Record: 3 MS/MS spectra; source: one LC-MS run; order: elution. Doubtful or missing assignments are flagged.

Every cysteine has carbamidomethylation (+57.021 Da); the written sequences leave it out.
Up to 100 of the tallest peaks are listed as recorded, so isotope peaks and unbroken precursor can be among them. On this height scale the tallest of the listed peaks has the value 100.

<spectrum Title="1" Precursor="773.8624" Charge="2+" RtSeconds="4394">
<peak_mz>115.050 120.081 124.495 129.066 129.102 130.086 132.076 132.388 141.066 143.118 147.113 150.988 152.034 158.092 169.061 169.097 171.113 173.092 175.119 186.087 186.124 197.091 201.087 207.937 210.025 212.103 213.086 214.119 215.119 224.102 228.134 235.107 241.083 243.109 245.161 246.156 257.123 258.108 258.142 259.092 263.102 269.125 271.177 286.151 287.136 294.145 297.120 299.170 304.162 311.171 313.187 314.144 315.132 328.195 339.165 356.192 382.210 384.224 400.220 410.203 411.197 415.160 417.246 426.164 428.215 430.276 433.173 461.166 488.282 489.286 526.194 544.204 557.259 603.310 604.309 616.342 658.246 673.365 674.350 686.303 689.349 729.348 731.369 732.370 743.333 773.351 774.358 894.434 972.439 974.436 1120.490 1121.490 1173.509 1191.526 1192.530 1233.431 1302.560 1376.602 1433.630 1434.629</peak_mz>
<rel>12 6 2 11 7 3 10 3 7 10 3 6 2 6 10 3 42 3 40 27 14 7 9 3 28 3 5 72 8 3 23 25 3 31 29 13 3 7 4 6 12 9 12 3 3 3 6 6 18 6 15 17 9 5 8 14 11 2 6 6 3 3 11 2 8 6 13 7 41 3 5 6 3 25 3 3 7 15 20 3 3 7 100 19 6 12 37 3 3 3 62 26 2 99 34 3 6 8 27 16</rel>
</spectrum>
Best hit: IGGQAD[Dehydrated]EYGADALER
Chance of being right: 75%
Other candidates: IGGQADE[Dehydrated]YGADALER (10%)
Explained peaks for the leading candidate:
175.119 → y1
304.162 → y2
417.246 → y3
488.282 → y4
603.310 → y5
674.350 → y6
731.369 → y7
894.434 → y8
1120.490 → y10
1191.526 → y11
1376.602 → y13
1433.630 → y14
171.113 → b2
228.134 → b3
356.192 → b4
158.092 → y1-NH3
286.151 → y2-H2O
287.136 → y2-NH3
400.220 → y3-NH3
1173.509 → y11-H2O
1302.560 → y12-NH3
339.165 → b4-NH3
410.203 → b5-NH3
143.118 → a2
115.050 → GG internal
129.066 → GA internal
141.066 → AD[Dehydrated]-CO internal
169.061 → AD[Dehydrated] internal
186.087 → GQ internal
243.109 → GGQ internal
257.123 → GQA internal
258.108 → ADA internal
297.120 → QAD[Dehydrated] internal
314.144 → GGQA internal
315.132 → GADA internal
426.164 → QAD[Dehydrated]E internal
461.166 → AD[Dehydrated]EY internal
489.286 → y4+i
604.309 → y5+i
732.370 → y7+i
1121.490 → y10+i
1192.530 → y11+i
1434.629 → y14+i

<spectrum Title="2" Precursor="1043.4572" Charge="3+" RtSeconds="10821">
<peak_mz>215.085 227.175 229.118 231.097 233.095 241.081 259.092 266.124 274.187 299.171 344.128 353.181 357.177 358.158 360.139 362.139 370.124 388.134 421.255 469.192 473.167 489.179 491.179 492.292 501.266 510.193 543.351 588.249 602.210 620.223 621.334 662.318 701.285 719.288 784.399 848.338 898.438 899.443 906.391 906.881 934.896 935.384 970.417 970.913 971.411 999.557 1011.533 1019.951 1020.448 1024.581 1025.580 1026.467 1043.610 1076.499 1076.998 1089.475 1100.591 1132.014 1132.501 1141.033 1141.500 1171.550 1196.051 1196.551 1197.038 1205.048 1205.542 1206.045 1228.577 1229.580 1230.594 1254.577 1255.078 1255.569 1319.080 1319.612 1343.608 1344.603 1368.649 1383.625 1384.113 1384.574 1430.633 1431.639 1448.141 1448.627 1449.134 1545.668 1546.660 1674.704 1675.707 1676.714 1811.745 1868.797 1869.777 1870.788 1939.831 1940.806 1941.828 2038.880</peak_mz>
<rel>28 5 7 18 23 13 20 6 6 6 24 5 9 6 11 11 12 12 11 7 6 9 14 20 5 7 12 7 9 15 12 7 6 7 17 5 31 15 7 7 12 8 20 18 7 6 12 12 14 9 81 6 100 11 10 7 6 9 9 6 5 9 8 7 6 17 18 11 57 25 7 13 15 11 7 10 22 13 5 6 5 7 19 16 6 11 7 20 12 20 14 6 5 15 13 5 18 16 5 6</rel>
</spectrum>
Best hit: MTEEEVEQLVAGHEDSN[Deamidated]GCINYEAFVR isolated at M+1
Chance of being right: 90%
Modifications: deamidation on N17; Monoisotopic mass: 3126.3546 Da; Backbone bonds with an ion: 24 of 26
Explained peaks:
274.187 → y2
421.255 → y3
492.292 → y4
621.334 → y5
784.399 → y6
898.438 → y7
1011.533 → y8
1171.550 → y9
1228.577 → y10
1343.608 → y11
1430.633 → y12
1545.668 → y13
1674.704 → y14
1811.745 → y15
906.391 → y15²⁺
1868.797 → y16
934.896 → y16²⁺
1939.831 → y17
970.417 → y17²⁺
2038.880 → y18
1019.951 → y18²⁺
1076.499 → y19²⁺
1205.048 → y21²⁺
1254.577 → y22²⁺
1319.080 → y23²⁺
1383.625 → y24²⁺
1448.141 → y25²⁺
233.095 → b2
362.139 → b3
491.179 → b4
620.223 → b5
719.288 → b6
848.338 → b7
1089.475 → b9
1132.014 → y20-NH3²⁺
1196.051 → y21-H2O²⁺
215.085 → b2-H2O
344.128 → b3-H2O
473.167 → b4-H2O
602.210 → b5-H2O
701.285 → b6-H2O
229.118 → EV internal
231.097 → TE internal
241.081 → EE-H2O internal
259.092 → EE internal
266.124 → AGH internal
357.177 → VEQ internal
358.158 → EEV internal
360.139 → TEE internal
370.124 → EEE-H2O internal
388.134 → EEE internal
489.179 → TEEE internal
899.443 → y7+i
970.913 → y17²⁺+i
971.411 → y17²⁺+2i
1020.448 → y18²⁺+i
1076.998 → y19²⁺+i
1196.551 → y21-H2O²⁺+i
1205.542 → y21²⁺+i
1206.045 → y21²⁺+2i
1229.580 → y10+i
1230.594 → y10+2i
1255.078 → y22²⁺+i
1255.569 → y22²⁺+2i
1344.603 → y11+i
1431.639 → y12+i
1546.660 → y13+i
1675.707 → y14+i
1676.714 → y14+2i

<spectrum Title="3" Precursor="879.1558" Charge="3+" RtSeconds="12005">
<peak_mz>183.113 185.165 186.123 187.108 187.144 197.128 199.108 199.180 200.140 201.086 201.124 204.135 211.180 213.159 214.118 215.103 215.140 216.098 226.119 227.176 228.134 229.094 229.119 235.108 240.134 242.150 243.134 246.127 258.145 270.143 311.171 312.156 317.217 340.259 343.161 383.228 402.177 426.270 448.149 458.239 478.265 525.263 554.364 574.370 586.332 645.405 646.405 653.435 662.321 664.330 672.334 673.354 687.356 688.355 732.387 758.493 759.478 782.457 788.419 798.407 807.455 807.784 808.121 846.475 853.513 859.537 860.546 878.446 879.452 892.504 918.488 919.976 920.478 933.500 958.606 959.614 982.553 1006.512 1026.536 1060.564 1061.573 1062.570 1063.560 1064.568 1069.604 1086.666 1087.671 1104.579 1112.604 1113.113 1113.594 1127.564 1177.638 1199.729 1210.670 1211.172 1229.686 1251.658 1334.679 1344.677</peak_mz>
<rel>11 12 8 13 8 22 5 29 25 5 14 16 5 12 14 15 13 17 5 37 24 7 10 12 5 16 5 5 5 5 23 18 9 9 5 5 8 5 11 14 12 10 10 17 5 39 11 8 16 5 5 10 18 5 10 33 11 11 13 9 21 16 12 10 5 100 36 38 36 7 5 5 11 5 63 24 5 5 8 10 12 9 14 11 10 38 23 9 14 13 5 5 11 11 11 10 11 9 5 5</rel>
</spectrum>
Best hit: VDPVNFKFLSQCLQVTLATRLGK isolated at M+1
Chance of being right: 99%
Modifications: only the fixed ones; Monoisotopic mass: 2633.4363 Da; Backbone bonds with an ion: 15 of 22
Explained peaks:
204.135 → y2
317.217 → y3
574.370 → y5
645.405 → y6
758.493 → y7
859.537 → y8
958.606 → y9
1086.666 → y10
1199.729 → y11
1112.604 → y19²⁺
1210.670 → y21²⁺
807.455 → y21³⁺
215.103 → b2
312.156 → b3
525.263 → b5
672.334 → b6
1060.564 → b9
186.123 → y2-H2O
187.108 → a2
311.171 → PVN internal
402.177 → QCL internal
458.239 → PVNF internal
586.332 → PVNFK internal
646.405 → y6+i
807.784 → y21³⁺+i
808.121 → y21³⁺+2i
860.546 → y8+i
959.614 → y9+i
1061.573 → b9+i
1062.570 → b9+2i
1087.671 → y10+i
1113.113 → y19²⁺+i
1211.172 → y21²⁺+i

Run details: The sample analysed here came from Taeniopygia guttata. Conditions of this sample: run type: fraction series; extract: RIPA buffer protein extract, SDS-PAGE in-gel tryptic digest. The protein sample was treated with trypsin for digestion. Instrument and fragmentation method: Q Exactive, HCD.